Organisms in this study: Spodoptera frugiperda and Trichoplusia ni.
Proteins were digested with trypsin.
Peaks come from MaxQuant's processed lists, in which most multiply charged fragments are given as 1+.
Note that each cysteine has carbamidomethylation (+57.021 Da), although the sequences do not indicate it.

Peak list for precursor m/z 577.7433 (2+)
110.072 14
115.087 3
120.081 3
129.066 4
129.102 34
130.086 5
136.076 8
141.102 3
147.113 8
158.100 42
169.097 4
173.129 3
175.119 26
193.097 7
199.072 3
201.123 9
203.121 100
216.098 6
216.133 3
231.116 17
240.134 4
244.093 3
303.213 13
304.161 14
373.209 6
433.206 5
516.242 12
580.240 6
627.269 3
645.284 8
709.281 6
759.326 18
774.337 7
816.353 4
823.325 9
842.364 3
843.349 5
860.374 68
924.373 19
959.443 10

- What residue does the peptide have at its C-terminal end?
  That is arginine (R).

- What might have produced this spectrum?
  MVTNEM[Oxidation]EER (confidence 99%)

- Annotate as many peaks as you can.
  a2 203.121; y7-64 860.374; y1 175.119; y7 924.373; y6-64 759.326; b2 231.116; y2 304.161; y4-64 516.242; y8-64 959.443; y6 823.325; y5-64 645.284; y5 709.281; y4 580.240; y3 433.206

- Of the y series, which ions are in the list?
  y1, y2, y3, y4, y5, y6 and y7.

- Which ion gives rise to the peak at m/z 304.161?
  Ion y2 is the peak at m/z 304.161: the last 2 residues (ER), charge 1+.